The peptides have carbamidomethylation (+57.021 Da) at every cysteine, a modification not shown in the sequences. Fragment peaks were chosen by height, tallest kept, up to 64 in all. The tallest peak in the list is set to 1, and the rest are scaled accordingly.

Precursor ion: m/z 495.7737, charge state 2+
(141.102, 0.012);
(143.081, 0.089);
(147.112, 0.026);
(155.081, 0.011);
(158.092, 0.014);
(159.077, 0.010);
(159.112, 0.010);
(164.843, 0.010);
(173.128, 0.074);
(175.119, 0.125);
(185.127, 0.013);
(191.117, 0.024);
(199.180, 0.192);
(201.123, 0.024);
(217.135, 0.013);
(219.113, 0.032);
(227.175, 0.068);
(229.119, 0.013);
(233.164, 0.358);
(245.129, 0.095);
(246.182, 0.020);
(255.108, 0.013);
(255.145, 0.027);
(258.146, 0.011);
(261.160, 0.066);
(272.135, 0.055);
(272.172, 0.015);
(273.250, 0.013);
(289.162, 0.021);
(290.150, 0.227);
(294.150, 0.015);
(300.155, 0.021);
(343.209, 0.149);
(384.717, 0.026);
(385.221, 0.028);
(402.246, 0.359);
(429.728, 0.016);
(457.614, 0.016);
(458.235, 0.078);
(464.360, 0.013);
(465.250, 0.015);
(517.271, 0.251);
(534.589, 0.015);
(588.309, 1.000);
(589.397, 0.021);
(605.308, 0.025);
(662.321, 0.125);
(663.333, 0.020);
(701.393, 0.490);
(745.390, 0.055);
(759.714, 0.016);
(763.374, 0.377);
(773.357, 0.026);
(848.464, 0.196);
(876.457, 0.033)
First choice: AAFIADLNR, 99%
Modified residues: none | Elemental formula: C44H71N13O13 | Calculated mass: 989.5294 Da | Precursor error: +3.4 ppm | Intensity explained: 66% | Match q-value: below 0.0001 | Protein: Flagellar assembly protein T C-terminal domain-containing protein (B9G79_08755, A0A1Z3N871) | Residues: 71-79 | Observed mass: 989.533 Da
Explained peaks: 175.119 = y1, 289.162 = y2, 402.246 = y3, 517.271 = y4, 588.309 = y5, 701.393 = y6, 848.464 = y7, 143.081 = b2, 290.150 = b3, 158.092 = y1-NH3, 385.221 = b4-H2O, 185.127 = internal-IA, 191.117 = internal-AF-CO, 201.123 = internal-DL-CO, 219.113 = internal-AF, 229.119 = internal-DL, 233.164 = internal-FI-CO, 261.160 = internal-FI, 300.155 = internal-IAD

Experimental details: Conditions of this sample: organism: Bdellovibrio bacteriovorus; material: cells; extract: whole cell extract; method: Q Exactive, HCD, 120 min gradient. Enzyme: trypsin. Ion dissociation was performed by HCD.